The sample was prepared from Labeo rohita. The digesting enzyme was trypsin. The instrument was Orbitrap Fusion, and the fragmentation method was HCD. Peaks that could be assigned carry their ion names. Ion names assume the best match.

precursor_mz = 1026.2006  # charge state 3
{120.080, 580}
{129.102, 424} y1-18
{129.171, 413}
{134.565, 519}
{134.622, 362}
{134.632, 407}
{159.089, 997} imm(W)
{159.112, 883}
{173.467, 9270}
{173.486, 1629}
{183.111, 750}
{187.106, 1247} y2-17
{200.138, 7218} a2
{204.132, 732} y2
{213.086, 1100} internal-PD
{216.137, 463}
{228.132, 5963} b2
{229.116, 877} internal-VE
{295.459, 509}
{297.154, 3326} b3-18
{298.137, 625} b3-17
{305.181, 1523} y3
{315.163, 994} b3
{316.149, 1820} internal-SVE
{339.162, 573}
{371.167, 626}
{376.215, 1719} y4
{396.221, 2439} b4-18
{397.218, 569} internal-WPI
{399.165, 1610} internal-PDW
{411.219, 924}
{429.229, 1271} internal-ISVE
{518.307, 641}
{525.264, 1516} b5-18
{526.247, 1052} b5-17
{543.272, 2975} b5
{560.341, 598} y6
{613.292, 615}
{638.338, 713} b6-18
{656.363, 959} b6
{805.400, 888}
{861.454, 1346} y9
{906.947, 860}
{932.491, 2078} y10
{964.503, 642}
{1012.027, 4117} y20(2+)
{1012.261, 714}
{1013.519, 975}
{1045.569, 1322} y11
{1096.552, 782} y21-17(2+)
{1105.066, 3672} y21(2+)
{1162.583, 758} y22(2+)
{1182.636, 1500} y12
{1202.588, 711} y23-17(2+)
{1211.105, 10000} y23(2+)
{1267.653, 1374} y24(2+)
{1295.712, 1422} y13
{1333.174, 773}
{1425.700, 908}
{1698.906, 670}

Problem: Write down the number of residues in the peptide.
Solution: 29 residues long.

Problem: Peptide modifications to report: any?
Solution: No, none.

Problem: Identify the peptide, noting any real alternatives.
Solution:
- NISVELPDWPISDDTVLHLATAEALATGK | 0.99

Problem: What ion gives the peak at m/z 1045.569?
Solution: m/z 1045.569 is labelled y11, which refers to the last 11 residues (LATAEALATGK), charge 1+.

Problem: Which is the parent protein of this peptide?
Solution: [Protein ADP-ribosylarginine] hydrolase (H4Q32_016711, A0ABQ8M6U0), residues 38 to 66; number of other genes with the same peptide: 1.